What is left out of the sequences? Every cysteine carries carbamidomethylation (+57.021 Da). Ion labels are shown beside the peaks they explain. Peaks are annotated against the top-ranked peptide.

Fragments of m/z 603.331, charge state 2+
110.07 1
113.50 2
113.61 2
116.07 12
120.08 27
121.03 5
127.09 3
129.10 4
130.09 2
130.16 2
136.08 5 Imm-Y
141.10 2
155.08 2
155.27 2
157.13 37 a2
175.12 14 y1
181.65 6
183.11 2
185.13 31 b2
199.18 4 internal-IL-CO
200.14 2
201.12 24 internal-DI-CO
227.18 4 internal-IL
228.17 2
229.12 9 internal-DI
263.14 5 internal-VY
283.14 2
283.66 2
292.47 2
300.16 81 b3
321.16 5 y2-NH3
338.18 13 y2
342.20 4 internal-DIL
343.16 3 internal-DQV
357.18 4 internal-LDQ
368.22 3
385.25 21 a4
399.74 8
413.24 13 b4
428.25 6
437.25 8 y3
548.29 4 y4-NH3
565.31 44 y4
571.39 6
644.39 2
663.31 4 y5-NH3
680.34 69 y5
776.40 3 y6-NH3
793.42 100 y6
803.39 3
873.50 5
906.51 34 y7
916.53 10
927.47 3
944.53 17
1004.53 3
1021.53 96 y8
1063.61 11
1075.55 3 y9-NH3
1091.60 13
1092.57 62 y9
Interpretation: IADILDQVYR
Confidence: firm
Chemical formula: C54H88N14O17
Share of listed intensity explained: 80%
Bonds covered: 9 of 9
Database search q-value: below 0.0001
Source protein: UvrABC system protein B (uvrB, P9WFC7)
Position in protein: 615-624
Neutral mass: 1204.647 Da
Order not shown by the fragments: none

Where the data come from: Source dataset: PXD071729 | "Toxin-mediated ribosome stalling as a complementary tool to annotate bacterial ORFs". The biological material was derived from Mycobacterium tuberculosis H37Rv. Cleaved with trypsin. For these measurements the instrument was Orbitrap Eclipse.